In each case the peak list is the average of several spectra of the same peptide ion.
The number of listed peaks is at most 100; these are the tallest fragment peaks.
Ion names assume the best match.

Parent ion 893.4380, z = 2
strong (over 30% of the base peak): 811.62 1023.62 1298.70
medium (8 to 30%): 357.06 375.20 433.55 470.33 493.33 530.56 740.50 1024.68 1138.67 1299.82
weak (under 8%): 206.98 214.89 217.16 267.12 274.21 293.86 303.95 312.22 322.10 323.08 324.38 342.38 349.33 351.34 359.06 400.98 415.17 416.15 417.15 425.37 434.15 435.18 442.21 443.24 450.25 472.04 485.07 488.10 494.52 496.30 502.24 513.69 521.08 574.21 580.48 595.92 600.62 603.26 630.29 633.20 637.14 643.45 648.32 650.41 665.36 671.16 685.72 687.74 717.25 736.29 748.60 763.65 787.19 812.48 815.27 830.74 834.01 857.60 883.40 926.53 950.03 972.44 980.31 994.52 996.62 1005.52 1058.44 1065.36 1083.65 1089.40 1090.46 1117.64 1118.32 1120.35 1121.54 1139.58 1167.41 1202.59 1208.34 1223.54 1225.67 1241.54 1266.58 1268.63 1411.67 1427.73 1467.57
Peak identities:
  274.21 b3
  357.06 b4-H2O
  375.20 b4
  470.33 b5-H2O
  530.56 y4
  630.29 b6-H2O
  643.45 y5
  648.32 b6
  740.50 y6
  811.62 y7
  812.48 y7 M+1
  926.53 y8
  1023.62 y9
  1024.68 y9 M+1
  1138.67 y10
  1139.58 y10 M+1
  1298.70 y11
  1299.82 y11 M+1
Possible peptides:
  TGDTLC(cam)DPDAPIILER (firm)
Modifications: carbamidomethylation on C6; Calculated monoisotopic mass: 1784.8615 Da; Matched intensity: 49%; Protein match: Elongation factor G (fusA, P0A6M8); Position in protein: 393-408; Species: Escherichia coli; Order taken from the database: T1-D3, I13-R16

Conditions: The sample was taken from Escherichia coli. Fragmented by HCD. Fragments were measured at unit resolution, so match them within 0.5 m/z.